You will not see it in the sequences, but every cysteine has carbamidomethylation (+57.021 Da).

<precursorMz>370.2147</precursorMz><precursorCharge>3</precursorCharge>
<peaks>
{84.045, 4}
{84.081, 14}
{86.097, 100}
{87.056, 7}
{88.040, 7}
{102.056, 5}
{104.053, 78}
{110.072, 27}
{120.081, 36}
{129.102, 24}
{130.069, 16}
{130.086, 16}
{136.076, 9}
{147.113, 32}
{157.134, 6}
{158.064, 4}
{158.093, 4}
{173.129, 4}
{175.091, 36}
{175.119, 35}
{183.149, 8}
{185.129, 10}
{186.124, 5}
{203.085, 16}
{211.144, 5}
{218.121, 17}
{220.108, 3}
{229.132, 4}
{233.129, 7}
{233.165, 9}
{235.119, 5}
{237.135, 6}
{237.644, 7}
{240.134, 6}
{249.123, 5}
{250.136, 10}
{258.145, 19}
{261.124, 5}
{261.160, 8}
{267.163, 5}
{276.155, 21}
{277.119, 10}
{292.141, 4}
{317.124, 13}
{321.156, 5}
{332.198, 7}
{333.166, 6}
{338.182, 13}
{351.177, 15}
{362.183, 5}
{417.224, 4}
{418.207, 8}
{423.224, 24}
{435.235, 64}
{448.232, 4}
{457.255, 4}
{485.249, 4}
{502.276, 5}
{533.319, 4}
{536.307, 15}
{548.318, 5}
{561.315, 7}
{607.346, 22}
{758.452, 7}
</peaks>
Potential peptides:
- NVHPIIPYR - 99%
Modifications: none
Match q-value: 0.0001
Protein: Uncharacterized protein Y92H12BR.3 (Y92H12BR.3, Q9BPN8)
Organism: Caenorhabditis elegans
Observed mass: 1107.622 Da
Residues whose order the peaks leave open: V2-H3
Peak assignments:
m/z 175.119: y1+
m/z 338.182: y2+
m/z 435.235: y3+
m/z 218.121: y3++
m/z 548.318: y4+
m/z 758.452: y6+
m/z 332.198: y8+++
m/z 351.177: b3+
m/z 448.232: b4+
m/z 561.315: b5+
m/z 158.093: y1-NH3+
m/z 321.156: y2-NH3+
m/z 417.224: y3-H2O+
m/z 418.207: y3-NH3+
m/z 333.166: b3-H2O+
m/z 87.056: a1+
m/z 186.124: a2+
m/z 533.319: a5+
m/z 86.097: immonium L/I
m/z 110.072: immonium H
m/z 136.076: immonium Y

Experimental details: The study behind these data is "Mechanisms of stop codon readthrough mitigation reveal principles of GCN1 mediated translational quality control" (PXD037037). Species listed for the study: Caenorhabditis elegans and Homo sapiens. Protease for the digest: trypsin. MS instrument: Q Exactive HF | fragmentation: HCD.